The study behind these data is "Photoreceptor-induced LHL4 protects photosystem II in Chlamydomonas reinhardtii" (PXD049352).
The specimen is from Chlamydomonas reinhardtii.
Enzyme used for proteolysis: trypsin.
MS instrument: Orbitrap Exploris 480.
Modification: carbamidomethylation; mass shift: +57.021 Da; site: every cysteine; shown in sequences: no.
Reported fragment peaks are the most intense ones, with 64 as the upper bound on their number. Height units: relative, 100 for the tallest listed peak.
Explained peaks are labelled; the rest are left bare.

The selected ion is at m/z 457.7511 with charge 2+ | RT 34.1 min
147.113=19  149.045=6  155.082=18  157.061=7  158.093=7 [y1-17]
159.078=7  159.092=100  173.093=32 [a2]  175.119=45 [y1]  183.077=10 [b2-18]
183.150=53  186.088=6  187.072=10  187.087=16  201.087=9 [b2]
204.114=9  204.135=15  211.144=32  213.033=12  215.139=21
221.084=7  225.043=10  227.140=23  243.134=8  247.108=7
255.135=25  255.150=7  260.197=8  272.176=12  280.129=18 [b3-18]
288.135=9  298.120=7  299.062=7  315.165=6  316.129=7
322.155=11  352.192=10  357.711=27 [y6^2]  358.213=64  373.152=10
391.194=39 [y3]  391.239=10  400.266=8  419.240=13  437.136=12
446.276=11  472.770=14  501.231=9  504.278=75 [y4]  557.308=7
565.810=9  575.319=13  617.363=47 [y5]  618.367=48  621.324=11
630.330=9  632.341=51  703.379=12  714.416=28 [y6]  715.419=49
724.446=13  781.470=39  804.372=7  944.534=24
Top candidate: EAPLITDR
Conf.: high
Modified residues: none
Elemental formula: C39H67N11O14
Calculated monoisotopic mass: 913.4869 Da
Precursor mass error: +0.8 ppm
Matched intensity: 26%
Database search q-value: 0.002
Source protein: Cytochrome b559 subunit alpha (psbE, P48268)
Protein positions: 62-69
Species: Chlamydomonas reinhardtii
Precursor neutral mass: 913.488 Da